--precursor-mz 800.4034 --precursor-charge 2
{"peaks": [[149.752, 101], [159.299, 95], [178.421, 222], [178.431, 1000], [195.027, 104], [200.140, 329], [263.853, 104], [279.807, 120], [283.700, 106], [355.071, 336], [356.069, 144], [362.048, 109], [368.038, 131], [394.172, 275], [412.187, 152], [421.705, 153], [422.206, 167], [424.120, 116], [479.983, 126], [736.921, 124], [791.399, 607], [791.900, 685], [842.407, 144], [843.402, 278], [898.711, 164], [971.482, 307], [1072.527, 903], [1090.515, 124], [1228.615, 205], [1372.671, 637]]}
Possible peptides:
- QVGSGVTT[Dehydrated]DQVQAEAK, probability 15%
- QVGSGVTTD[Dehydrated]QVQAEAK, probability 15%
- QVGSGVTTDQVQAE[Dehydrated]AK, probability 10%
- something else, probability 60%
Precursor neutral mass: 1598.792 Da
Peaks accounted for, assuming the first:
m/z 971.48: y9+
m/z 1072.53: y10+ +T
m/z 1228.62: y12+ +GV
m/z 1372.67: y14+ +GS
m/z 412.19: b5-NH3+
m/z 200.14: a2+
m/z 791.40: parent-H2O++
m/z 791.90: parent-NH3++

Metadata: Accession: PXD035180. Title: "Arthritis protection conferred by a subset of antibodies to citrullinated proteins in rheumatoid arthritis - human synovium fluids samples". Source organism: Homo sapiens. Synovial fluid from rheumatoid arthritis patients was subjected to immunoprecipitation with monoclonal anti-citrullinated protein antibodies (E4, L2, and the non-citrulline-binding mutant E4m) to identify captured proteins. The sample: material: synovial fluid, immunoprecipitated; clinical group: rheumatoid arthritis. Protein digestion was performed with trypsin. Setup: Orbitrap Fusion Lumos, HCD.